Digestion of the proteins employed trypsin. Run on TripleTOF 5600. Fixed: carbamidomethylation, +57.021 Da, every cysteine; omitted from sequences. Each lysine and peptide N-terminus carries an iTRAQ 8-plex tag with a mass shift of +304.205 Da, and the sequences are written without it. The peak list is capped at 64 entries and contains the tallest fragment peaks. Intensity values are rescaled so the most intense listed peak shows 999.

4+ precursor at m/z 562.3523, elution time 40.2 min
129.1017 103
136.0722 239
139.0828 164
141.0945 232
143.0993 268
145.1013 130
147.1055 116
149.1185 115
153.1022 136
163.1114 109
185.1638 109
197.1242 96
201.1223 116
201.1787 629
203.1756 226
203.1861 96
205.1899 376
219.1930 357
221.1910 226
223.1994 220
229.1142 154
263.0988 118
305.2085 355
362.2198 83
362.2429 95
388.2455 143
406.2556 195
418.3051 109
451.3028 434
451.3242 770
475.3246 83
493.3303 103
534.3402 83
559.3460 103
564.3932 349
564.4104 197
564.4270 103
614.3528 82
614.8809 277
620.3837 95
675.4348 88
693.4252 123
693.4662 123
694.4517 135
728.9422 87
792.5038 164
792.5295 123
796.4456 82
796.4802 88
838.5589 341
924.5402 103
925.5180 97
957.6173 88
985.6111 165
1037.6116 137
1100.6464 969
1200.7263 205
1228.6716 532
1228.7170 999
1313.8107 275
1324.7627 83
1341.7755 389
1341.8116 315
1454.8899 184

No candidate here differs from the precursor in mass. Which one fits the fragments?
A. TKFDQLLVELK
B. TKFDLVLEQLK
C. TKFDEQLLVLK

A; TKFDQLLVELK.

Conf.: confident
Peak assignments:
b5 1228.7170
b4 1100.6464
y1 451.3242
b2 838.5589
b6 1341.8116
a6 1313.8107
a5 1200.7263
y2 564.4104
b1 406.2556
b7 1454.8899
b3 985.6111
y4 792.5038
y4-NH3²⁺ 388.2455
y3-H2O 675.4348
a3 957.6173
b6-NH3 1324.7627